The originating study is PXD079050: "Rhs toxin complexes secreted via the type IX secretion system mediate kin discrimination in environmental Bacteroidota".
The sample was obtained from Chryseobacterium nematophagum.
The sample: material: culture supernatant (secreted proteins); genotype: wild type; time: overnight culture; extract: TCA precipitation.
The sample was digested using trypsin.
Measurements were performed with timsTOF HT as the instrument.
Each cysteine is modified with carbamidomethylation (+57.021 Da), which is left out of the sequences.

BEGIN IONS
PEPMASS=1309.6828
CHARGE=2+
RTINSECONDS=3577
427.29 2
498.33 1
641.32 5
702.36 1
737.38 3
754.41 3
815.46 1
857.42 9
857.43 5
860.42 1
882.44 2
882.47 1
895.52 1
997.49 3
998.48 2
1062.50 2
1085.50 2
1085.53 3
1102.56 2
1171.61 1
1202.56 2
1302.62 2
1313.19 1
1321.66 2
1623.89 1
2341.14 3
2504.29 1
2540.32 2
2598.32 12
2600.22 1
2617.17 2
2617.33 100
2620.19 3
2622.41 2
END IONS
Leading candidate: NLNDALIQN[Deamidated]PNLLVDIPCNELPK
Match confidence: 0.80
Close rivals: NLNDALIQ[Deamidated]NPNLLVDIPCNELPK, 0.05
Source protein: Uncharacterized protein (D1632_12735, A0A3M7L8Y0); Residues: 361-383; Taxon: Chryseobacterium nematophagum; Neutral mass: 2617.351 Da
Peak assignments, taking the likeliest candidate:
857.42: y7+
641.32: b6+
1085.53: y9+
997.49: b9+
754.41: b7+
737.38: b7-NH3+
1321.66: b12+
882.47: b8+
2504.29: y22+